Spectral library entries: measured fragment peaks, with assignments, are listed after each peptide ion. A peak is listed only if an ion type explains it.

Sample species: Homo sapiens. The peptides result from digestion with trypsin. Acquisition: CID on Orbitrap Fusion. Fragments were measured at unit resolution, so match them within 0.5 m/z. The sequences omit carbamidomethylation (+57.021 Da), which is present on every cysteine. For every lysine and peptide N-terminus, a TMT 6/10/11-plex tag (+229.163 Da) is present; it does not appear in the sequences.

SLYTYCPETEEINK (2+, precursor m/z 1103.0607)
430.30	14.2 = b2
593.44	16.6 = b3
603.38	16.5 = y3
694.40	18.4 = b4
732.51	17.4 = y4
829.40	17.4 = a5
857.50	37.1 = b5
962.69	21.3 = y6
1017.51	54.6 = b6
1093.93	46.4 = precursor-H2O++
1188.64	100.0 = y8
1189.71	30.4 = y8 M+1
1348.77	52.8 = y9
1473.60	15.7 = b10
1511.63	32.6 = y10
1602.75	23.7 = b11
1612.84	28.2 = y11
1775.99	21.2 = y12
Probability correct: 99%